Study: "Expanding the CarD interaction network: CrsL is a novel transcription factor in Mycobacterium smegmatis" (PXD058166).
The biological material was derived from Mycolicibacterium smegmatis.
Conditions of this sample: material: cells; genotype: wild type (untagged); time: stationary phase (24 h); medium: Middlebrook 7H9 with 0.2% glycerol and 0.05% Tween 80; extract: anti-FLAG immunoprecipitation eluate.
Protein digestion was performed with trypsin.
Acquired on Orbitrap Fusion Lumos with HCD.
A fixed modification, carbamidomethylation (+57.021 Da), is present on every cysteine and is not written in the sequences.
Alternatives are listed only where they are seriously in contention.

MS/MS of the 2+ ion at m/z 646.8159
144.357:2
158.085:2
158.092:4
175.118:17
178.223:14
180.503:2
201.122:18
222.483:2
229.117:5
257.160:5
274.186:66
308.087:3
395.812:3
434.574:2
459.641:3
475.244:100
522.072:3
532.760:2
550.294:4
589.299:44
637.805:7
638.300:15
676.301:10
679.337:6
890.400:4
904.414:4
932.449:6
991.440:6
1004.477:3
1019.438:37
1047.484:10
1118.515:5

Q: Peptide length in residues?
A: Residue count: 11.

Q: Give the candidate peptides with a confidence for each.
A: DLDGGREFEVR (confidence 99%)

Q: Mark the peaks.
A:
y1-NH3+	158.092
y1+	175.118
a2+	201.122
b2+	229.117
y2-NH3+	257.160
y2+	274.186
y8++	475.244
y9++	532.760
y4+	550.294
y10++	589.299
precursor-H2O++	637.805
precursor-NH3++	638.300
y5+	679.337
b8+	890.400
y8-NH3+	932.449
a9+	991.440
b9+	1019.438
y9-NH3+	1047.484
b10+	1118.515

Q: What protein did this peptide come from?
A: Glycerol-3-phosphate dehydrogenase (MSMEG_6761, A0R730), residues 215 to 225; number of other genes with the same peptide: 1.